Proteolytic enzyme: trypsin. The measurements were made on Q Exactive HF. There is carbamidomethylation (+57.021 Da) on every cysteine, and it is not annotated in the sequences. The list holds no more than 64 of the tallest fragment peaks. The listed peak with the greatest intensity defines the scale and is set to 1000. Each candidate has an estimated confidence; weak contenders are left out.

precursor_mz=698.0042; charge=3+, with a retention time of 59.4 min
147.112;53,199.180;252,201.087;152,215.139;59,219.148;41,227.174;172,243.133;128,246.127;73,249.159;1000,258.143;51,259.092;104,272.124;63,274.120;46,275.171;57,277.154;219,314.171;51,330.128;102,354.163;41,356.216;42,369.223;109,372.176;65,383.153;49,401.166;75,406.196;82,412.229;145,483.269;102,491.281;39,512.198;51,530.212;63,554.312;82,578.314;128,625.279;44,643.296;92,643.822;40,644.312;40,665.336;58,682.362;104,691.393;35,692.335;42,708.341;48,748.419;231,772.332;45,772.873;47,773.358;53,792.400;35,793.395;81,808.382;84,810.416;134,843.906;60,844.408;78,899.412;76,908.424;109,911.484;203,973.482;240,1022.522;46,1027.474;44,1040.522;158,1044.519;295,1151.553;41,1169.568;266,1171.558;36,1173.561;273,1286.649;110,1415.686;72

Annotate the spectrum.
147.112: y1+ +K | 275.171: y2+ +Q | 412.229: y3+ +H | 483.269: y4+ +A | 682.362: y6+ +QA | 810.416: y7+ +Q | 973.482: y8+ +Y | 1044.519: y9+ +A | 1173.561: y10+ +E | 1286.649: y11+ +L | 643.822: y11++ | 1415.686: y12+ +E | 708.341: y12++ | 772.873: y13++ +E | 808.382: y14++ +A | 843.906: y15++ +A | 908.424: y16++ +E | 277.154: b2+ +YI | 406.196: b3+ +E | 258.143: y2-NH3+ | 665.336: y6-NH3+ | 793.395: y7-NH3+ | 899.412: y16-H2O++ | 249.159: a2+ | 201.087: int(EA) | 215.139: int(IE-CO) | 243.133: int(IE) | 259.092: int(EE) | 272.124: int(EAA) | 314.171: int(IEA) | 330.128: int(AEE) | 354.163: int(EEL-H2O) | 372.176: int(EEL) | 401.166: int(EAAE) | 844.408: y15++ 13C

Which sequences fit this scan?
{"YIEAAEELEAYQQAAHQK": "99%"}

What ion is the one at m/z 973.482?
m/z 973.482 is y8+: the last 8 residues (YQQAAHQK), charge 1+.

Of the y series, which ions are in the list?
y1, y2, y3, y4, y6, y7, y8, y9, y10, y11, y12, y13, y14, y15 and y16.